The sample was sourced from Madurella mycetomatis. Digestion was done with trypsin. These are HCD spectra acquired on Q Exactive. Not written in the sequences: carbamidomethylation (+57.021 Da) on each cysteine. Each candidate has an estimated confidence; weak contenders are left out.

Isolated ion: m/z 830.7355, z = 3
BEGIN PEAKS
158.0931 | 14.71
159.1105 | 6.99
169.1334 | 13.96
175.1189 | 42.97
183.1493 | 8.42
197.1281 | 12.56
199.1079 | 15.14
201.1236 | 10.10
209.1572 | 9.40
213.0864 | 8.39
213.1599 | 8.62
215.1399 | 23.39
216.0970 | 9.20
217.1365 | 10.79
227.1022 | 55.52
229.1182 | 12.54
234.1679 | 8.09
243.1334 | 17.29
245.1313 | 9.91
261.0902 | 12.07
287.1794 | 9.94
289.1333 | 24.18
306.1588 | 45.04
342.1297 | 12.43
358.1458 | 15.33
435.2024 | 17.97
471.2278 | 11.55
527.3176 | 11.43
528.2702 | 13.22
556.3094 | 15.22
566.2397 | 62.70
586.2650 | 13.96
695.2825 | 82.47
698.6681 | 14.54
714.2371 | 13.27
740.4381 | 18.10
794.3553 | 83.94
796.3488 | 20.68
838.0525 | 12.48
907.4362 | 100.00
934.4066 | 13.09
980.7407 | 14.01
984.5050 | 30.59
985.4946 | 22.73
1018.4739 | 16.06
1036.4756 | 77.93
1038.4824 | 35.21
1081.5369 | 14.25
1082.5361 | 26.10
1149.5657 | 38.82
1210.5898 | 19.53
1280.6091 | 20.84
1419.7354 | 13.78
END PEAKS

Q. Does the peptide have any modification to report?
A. None to report.

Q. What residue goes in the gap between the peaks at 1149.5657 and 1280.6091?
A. A gap of 131.0434 fits methionine (M), residue mass 131.0405.

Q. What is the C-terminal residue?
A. R, that is, arginine.

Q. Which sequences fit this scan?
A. VNKVDALEDPEMLELVEMEMR
Certainty: almost certain, 99%

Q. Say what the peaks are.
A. 175.1189 is y1+, 306.1588 is y2+, 435.2024 is y3+, 566.2397 is y4+, 695.2825 is y5+, 794.3553 is y6+, 907.4362 is y7+, 1036.4756 is y8+, 1149.5657 is y9+, 1280.6091 is y10+, 556.3094 is b5+, 740.4381 is b7+, 984.5050 is b9+, 1081.5369 is b10+, 1210.5898 is b11+, 158.0931 is y1-NH3+, 289.1333 is y2-NH3+, 1018.4739 is y8-H2O+, 199.1079 is internal-PE-CO, 201.1236 is internal-VE-CO, 213.0864 is internal-DP, 213.1599 is internal-LV, 215.1399 is internal-LE-CO, 217.1365 is internal-ML-CO, 227.1022 is internal-PE, 229.1182 is internal-VE, 243.1334 is internal-LE, 245.1313 is internal-ML, 261.0902 is internal-EM, 342.1297 is internal-EDP, 358.1458 is internal-PEM, 471.2278 is internal-PEML

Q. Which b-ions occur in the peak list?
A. b5, b7, b9, b10 and b11.

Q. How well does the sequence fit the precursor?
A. Since the calculated m/z is 830.7357, the error works out to -0.2 ppm.

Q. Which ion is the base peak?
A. The peak at m/z 907.4362 is y7+: the last 7 residues (LVEMEMR), charge 1+.